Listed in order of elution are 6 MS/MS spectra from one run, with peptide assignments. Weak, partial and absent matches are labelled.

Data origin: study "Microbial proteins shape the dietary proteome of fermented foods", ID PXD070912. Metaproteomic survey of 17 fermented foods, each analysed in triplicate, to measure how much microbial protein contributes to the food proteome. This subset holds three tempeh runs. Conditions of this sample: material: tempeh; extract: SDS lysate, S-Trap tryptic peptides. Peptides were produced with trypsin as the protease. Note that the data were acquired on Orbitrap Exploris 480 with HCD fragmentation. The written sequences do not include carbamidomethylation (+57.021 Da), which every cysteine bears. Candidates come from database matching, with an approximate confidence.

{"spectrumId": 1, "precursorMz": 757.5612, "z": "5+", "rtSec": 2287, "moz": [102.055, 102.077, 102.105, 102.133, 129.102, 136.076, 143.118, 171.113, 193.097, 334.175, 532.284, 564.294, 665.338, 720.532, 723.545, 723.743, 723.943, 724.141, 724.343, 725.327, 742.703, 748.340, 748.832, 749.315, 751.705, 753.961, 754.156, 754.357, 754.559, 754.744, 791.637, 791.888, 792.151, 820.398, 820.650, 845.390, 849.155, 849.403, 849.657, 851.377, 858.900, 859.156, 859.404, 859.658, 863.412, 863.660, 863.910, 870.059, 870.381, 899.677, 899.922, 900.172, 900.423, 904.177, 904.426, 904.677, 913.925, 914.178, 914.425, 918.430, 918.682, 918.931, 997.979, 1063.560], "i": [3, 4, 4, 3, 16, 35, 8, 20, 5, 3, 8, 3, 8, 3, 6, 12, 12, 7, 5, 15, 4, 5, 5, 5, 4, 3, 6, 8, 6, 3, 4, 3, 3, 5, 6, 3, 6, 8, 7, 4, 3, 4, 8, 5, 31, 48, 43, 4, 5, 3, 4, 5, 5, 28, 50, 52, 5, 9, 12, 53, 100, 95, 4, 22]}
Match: LGYGDDTTEKTQTNHKEENTSNEKPSTITSATSAK - uncertain
Explained peaks:
ion	m/z
imm. E	102.055
y1-H2O+	129.102
imm. Y	136.076
a2+	143.118
b2+	171.113
b3+	334.175
y11++	532.284
y6+	564.294
y7+	665.338
parent-H2O^5	753.961
parent-NH3^5	754.156
parent-NH3^5 iso1	754.357
parent-NH3^5 iso2	754.559
y19++	997.979
y11+	1063.560

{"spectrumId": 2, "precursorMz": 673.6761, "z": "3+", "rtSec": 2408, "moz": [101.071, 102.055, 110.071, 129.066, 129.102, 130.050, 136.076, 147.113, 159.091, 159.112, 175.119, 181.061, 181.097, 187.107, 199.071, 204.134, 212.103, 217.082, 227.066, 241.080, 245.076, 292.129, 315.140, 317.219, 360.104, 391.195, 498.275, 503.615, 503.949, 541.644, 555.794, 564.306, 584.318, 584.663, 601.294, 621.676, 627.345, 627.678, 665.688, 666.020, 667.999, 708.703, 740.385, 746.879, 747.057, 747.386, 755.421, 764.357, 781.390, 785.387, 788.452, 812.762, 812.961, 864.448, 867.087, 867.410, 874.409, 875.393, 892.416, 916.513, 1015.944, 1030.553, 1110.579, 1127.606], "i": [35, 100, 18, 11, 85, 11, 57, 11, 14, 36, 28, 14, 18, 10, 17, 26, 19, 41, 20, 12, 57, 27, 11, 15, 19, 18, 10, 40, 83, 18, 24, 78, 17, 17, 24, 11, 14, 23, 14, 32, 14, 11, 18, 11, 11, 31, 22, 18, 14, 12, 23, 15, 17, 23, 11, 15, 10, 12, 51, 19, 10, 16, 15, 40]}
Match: YQTKGDAQPNQDDLKIGK - secure
Modified residues: none; Explained intensity: 41%; Bond coverage: 9 of 17; Order not shown by the fragments: Y1-Q2, T3-A7, D12-K15
Explained peaks:
ion	m/z
imm. Q	101.071
y1-H2O+	129.102
imm. Y	136.076
y1+	147.113
y3++	159.112
y2-NH3+	187.107
y2+	204.134
b2+	292.129
y3+	317.219
y10-NH3++	555.794
y10++	564.306
parent-NH3+++	667.999
b7+	764.357
y7+	788.452
y16++	864.448
b8-H2O+	874.409
b8-NH3+	875.393
b8+	892.416
y8+	916.513
y9+	1030.553
y10-NH3+	1110.579
y10+	1127.606

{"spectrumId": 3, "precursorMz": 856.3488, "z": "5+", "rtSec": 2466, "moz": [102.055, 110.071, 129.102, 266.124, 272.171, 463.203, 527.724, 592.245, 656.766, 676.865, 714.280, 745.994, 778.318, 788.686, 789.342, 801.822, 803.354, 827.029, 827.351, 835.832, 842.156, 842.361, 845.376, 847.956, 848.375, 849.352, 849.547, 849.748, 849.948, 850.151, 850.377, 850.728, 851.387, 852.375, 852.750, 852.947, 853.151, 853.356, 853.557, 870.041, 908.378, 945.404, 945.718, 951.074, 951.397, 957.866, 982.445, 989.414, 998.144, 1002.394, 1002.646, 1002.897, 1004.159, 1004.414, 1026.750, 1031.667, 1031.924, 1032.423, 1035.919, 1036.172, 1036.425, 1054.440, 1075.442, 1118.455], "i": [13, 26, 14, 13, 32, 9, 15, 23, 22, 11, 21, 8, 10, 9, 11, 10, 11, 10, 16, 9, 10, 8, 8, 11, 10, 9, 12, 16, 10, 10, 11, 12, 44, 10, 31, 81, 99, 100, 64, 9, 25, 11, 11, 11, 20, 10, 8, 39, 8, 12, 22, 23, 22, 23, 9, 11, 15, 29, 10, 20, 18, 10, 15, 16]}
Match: HQGKESEEEEEDQDEDEEQDKESQESEGSESQREPR - probable
Modified residues: none; Explained intensity: 62%; Bond coverage: 12 of 35; Order not shown by the fragments: H1-Q2, G3-E8, E17-E22, S23-E34, P35-R36
Explained peaks:
ion	m/z
imm. E	102.055
imm. H	110.071
b2+	266.124
y2+	272.171
b8++	463.203
b9++	527.724
b10++	592.245
b11++	656.766
b12++	714.280
b13++	778.318
y20+++	788.686
y14++	803.354
y21+++	827.029
b14++	835.832
parent-H2O^5	852.750
parent-NH3^5	852.947
parent-NH3^5 iso1	853.151
parent-NH3^5 iso2	853.356
parent-NH3^5 iso3	853.557
y22+++	870.041
y23+++	908.378
y24+++	951.074
b16++	957.866
y25+++	989.414
y26+++	1032.423
b9-H2O+	1036.425
b9+	1054.440
y27+++	1075.442
y28+++	1118.455

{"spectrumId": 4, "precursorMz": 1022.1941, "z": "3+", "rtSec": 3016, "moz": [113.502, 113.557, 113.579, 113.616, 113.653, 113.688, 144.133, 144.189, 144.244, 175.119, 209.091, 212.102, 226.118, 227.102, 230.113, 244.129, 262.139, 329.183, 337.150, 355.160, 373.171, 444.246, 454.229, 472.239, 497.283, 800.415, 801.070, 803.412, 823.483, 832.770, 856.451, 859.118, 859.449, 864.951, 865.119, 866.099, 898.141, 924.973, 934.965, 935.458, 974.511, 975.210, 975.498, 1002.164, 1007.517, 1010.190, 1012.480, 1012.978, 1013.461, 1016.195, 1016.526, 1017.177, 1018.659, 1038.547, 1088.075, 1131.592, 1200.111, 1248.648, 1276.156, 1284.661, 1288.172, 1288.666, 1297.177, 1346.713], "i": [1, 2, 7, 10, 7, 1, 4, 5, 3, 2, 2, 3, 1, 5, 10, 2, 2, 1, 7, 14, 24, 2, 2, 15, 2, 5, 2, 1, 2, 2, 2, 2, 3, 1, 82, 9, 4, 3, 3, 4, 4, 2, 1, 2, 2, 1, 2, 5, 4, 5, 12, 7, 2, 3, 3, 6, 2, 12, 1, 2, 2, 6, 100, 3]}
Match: [Acetyl]-TTQVPPHSVQVHTTTHRYEAGVVPPGAR - secure
Modified residues: acetylation on the N-terminus; Explained intensity: 57%; Bond coverage: 14 of 27; Order not shown by the fragments: T1-Q3, T13-R17, Y18-E19, A20-V23, P24-A27
Explained peaks:
ion	m/z
y1+	175.119
int(TQ-H2O)	212.102
int(PGA)	226.118
b2-H2O+	227.102
int(TQ)	230.113
int(TQV)	329.183
b3-H2O+	355.160
b3+	373.171
a4+	444.246
b4-H2O+	454.229
b4+	472.239
y5+	497.283
b7+	803.412
y9+	823.483
y16++	856.451
y25+++	898.141
y17++	924.973
y18++	974.511
b17++	975.498
parent-H2O+++	1016.195
parent-NH3+++	1016.526
y19++	1038.547
y20++	1088.075
y21++	1131.592
y22++	1200.111
y23++	1248.648
b23-NH3++	1276.156
b23++	1284.661
y24-H2O++	1288.172
y24-NH3++	1288.666
y24++	1297.177
y25++	1346.713

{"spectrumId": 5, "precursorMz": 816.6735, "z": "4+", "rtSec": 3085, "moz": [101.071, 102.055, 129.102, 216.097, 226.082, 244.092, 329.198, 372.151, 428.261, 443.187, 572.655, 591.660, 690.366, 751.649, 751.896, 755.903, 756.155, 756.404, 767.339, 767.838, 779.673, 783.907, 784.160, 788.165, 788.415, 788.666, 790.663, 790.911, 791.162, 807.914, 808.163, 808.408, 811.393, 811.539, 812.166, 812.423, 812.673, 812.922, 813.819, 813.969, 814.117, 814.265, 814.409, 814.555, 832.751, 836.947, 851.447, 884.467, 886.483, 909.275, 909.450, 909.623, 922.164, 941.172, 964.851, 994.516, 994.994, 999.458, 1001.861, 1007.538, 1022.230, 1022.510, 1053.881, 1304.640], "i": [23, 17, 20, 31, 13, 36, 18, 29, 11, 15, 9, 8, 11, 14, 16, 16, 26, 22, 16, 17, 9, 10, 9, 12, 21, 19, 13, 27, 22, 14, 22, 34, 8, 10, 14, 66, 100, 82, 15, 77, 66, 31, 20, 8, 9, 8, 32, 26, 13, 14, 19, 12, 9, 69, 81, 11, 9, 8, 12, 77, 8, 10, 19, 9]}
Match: NEQAGLVGHRDVTDVTGDRGVTVTETKVPGR - probable
Modified residues: none; Explained intensity: 58%; Bond coverage: 12 of 30; Order not shown by the fragments: G8-V12, T13-D14, T16-K27, P29-R31
Explained peaks:
ion	m/z
imm. Q	101.071
imm. E	102.055
a2+	216.097
b2-H2O+	226.082
b2+	244.092
y3+	329.198
b3+	372.151
y4+	428.261
b4+	443.187
y29++++	755.903
y29++++ iso1	756.155
y29++++ iso2	756.404
y30++++	788.165
y30++++ iso1	788.415
y30++++ iso2	788.666
parent-H2O++++	812.166
parent-NH3++++	812.423
parent-NH3++++ iso1	812.673
parent-NH3++++ iso2	812.922
y16++	836.947
y24+++	851.447
y25+++	884.467
y17++	886.483
y26+++	922.164
y27+++	941.172
y28+++	964.851
y19++	994.516
y29+++	1007.538

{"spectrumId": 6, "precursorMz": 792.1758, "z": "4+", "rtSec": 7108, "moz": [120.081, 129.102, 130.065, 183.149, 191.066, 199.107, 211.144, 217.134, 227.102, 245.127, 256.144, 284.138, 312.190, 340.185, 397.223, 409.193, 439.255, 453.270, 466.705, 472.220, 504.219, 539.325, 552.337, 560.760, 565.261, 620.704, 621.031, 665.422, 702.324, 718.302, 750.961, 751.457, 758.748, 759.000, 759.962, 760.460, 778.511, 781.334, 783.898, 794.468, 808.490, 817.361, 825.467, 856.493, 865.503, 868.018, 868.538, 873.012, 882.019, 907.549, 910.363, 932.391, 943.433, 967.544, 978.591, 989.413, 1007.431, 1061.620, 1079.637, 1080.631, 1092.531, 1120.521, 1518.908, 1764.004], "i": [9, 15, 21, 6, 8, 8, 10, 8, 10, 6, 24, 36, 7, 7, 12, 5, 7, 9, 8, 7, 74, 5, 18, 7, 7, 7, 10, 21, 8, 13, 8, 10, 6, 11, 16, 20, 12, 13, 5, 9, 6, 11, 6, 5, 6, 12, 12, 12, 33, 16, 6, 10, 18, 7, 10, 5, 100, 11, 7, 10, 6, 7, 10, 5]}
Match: IPIEVLLEATKPTLPFPWLPETDM[Oxidation]KVDG - secure
Modified residues: oxidation on M24; Explained intensity: 77%; Bond coverage: 16 of 27; Order not shown by the fragments: I1-P2, I3-E4, K11-L14, P17-W18, P20-E21, T22-D23, M24-V26, D27-G28
Explained peaks:
ion	m/z
imm. F	120.081
a2+	183.149
y2+	191.066
int(PT)	199.107
b2+	211.144
int(PF-CO)	217.134
int(PE)	227.102
int(PF)	245.127
int(PW-CO)	256.144
int(PW)	284.138
int(PTL)	312.190
int(PIE)	340.185
int(PWL)	397.223
int(PIEV)	439.255
b4+	453.270
y9-CH4SO++	472.220
y9++	504.219
b5+	552.337
y10++	560.760
y5+	565.261
b6+	665.422
y12++	702.324
int(PETDM[Oxidation]K)	718.302
b14-H2O++	750.961
b14-NH3++	751.457
b14++	759.962
b14++ iso1	760.460
b7+	778.511
y7+	781.334
b15++	808.490
b16-H2O++	873.012
b16++	882.019
b8+	907.549
y9-CH4SO+	943.433
b9+	978.591
y9-H2O+	989.413
y9+	1007.431
b10-H2O+	1061.620
b10+	1079.637
b10+ iso1	1080.631
y10+	1120.521
b14+	1518.908